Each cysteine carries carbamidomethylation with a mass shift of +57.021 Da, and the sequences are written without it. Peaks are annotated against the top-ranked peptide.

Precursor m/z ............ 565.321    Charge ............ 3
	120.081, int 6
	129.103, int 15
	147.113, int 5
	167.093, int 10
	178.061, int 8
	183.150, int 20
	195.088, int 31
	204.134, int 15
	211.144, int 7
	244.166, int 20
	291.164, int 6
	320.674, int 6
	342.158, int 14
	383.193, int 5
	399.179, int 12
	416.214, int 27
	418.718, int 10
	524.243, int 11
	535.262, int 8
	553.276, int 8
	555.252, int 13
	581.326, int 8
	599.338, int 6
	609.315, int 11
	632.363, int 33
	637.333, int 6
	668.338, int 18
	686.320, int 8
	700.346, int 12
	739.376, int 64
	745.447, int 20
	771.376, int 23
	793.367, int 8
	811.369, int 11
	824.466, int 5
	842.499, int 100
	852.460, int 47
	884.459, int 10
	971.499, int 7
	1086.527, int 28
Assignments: 147.11 is y(1); 244.17 is y(2); 632.36 is y(6); 745.45 is y(7); 842.50 is y(8); 555.25 is b(5); 668.34 is b(6); 739.38 is b(7); 852.46 is b(8); 129.10 is y(1)-18; 824.47 is a(8); 183.15 is int. LP-28; 211.14 is int. LP; 599.34 is int. PLSTSL
Match: SKSDHLALPLSTSLPK (0.99)
Calculated monoisotopic mass: 1692.9410 Da
Share of listed intensity explained: 55%
Bond coverage: 8 of 15
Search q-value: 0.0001
Source protein: Beta-catenin-like protein 1 (LOC113492728, A0A7E5VD00)
Protein positions: 41-56
Observed mass: 1692.941 Da
Order taken from the database: S1-H5, S11-L14

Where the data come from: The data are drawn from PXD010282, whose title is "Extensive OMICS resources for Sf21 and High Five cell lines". The study's record names Spodoptera frugiperda and Trichoplusia ni. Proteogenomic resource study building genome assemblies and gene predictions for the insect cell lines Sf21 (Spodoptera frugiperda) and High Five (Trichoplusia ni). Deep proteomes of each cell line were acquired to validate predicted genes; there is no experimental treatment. Sample details: strain: High Five; material: cells; extract: tryptic peptides, high pH reversed-phase prefractionated; method: MaxQuant Andromeda peak list, HCD FTMS. Digestion of the proteins employed trypsin. Fragment peaks have been charge-reduced to 1+ wherever their charge could be determined.